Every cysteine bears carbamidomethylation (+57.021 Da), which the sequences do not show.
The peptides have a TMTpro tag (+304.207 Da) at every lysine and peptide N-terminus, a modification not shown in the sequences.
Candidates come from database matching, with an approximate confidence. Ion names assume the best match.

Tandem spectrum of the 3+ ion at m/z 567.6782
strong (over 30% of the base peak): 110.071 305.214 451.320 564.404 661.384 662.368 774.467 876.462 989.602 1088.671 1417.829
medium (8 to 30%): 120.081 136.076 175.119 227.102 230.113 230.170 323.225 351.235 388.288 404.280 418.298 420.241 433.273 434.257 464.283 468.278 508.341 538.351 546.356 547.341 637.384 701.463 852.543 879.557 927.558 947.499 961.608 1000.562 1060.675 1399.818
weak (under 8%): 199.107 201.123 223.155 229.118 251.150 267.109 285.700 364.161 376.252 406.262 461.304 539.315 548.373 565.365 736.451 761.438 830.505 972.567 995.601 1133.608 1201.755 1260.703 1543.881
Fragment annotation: 110.071 -> Imm-H; 305.214 -> whole tag; 351.235 -> y3++; 364.161 -> internal PEH; 433.273 -> b1; 451.320 -> y1; 464.283 -> y5++; 546.356 -> b2; 564.404 -> y2; 661.384 -> b3; 701.463 -> y3; 774.467 -> b4; 830.505 -> y4; 927.558 -> y5; 972.567 -> a6; 1000.562 -> b6
Candidates:
1. QLDLPEHLK | firm, 99%
Modified residues: only the fixed ones | Theoretical neutral mass: 1700.0118 Da | Share of listed intensity explained: 43% | Bond coverage: 8 of 8 | Taxon: Mus musculus | Stretches of unproven order: none

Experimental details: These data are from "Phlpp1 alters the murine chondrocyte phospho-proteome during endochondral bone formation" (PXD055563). Material from Mus musculus was analysed. Conditions of this sample: material: chondrocytes; extract: total protein (unenriched); fraction: 05. Protease for the digest: trypsin. The measurements were made on Orbitrap Fusion Lumos.